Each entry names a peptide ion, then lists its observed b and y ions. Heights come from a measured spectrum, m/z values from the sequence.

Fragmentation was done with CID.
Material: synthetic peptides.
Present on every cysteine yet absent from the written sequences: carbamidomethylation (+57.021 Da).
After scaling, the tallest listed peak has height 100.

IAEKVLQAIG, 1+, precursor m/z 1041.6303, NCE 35
442.266:2 [b4]
541.334:6 [b5]
654.419:11 [b6]
728.466:2 [y7]
782.477:22 [b7]
853.514:35 [b8]
857.509:2 [y8]
966.598:100 [b9]

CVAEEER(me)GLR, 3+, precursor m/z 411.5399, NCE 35
258.174:2 [y4++]
260.106:10 [b2]
322.696:17 [y5++]
331.143:2 [b3]
387.217:6 [y6++]
451.738:13 [y7++]
487.257:100 [y8++]
536.791:4 [y9++]
589.229:2 [b5]

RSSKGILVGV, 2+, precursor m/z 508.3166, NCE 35
175.108:4 [y2]
274.176:11 [y3]
315.190:4 [b6++]
371.732:19 [b7++]
386.750:9 [y8++]
387.260:4 [y4]
421.266:100 [b8++]
449.777:17 [b9++]
459.267:45 [b4]
500.344:13 [y5]
516.289:4 [b5]
629.373:34 [b6]
742.457:43 [b7]
841.525:9 [b8]

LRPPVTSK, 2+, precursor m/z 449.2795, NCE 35
147.113:13 [y1]
234.145:24 [y2]
270.192:52 [b2]
282.187:2 [b5++]
314.687:4 [y6++]
332.711:6 [b6++]
335.193:22 [y3]
367.245:11 [b3]
376.227:6 [b7++]
392.737:7 [y7++]
434.261:17 [y4]
531.314:4 [y5]
563.366:43 [b5]
628.366:100 [y6]
664.414:44 [b6]
751.446:35 [b7]

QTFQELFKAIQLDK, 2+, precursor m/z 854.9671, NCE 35
262.140:12 [y2]
375.224:25 [y3]
503.282:50 [y4]
616.366:62 [y5]
666.880:12 [y11++]
687.404:88 [y6]
724.401:25 [b12++]
740.414:88 [y12++]
781.914:50 [b13++]
790.938:38 [y13++]
815.499:100 [y7]
894.436:12 [b7]
962.567:100 [y8]
1075.651:75 [y9]
1093.568:25 [b9]
1204.694:50 [y10]
1206.652:50 [b10]
1332.752:25 [y11]
1334.710:25 [b11]
1447.794:12 [b12]
1479.821:12 [y12]
1562.821:12 [b13]

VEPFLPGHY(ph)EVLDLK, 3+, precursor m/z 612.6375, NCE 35
229.118:8 [b2]
260.197:2 [y2]
560.747:1 [b9++]
577.268:2 [y9++]
586.324:5 [b5]
587.376:3 [y5]
625.794:4 [y10++]
674.802:2 [b11++]
682.336:1 [y11++]
755.871:1 [y12++]
788.858:4 [b13++]
804.397:100 [y13++]

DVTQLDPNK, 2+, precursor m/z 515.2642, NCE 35
215.103:27 [b2]
237.121:2 [y4++]
261.156:5 [y2]
316.150:9 [b3]
357.693:9 [y6++]
358.208:39 [y3]
408.217:67 [y7++]
444.209:19 [b4]
457.751:8 [y8++]
473.235:100 [y4]
557.293:70 [b5]
586.320:38 [y5]
672.320:38 [b6]
714.378:25 [y6]
769.373:3 [b7]
815.426:75 [y7]
883.416:13 [b8]
914.494:2 [y8]

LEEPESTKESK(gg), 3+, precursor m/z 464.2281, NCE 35
174.598:4 [y2++]
239.119:1 [y3++]
243.134:39 [b2]
261.156:2 [y1]
303.166:4 [y4++]
348.188:1 [y2]
353.690:6 [y5++]
372.177:19 [b3]
397.206:14 [y6++]
457.727:47 [b8++]
469.229:2 [b4]
477.230:3 [y3]
510.254:33 [y8++]
522.248:4 [b9++]
565.764:100 [b10++]
574.775:50 [y9++]
598.272:10 [b5]
605.325:11 [y4]
639.296:32 [y10++]
685.304:5 [b6]
706.373:5 [y5]
786.352:3 [b7]
793.405:5 [y6]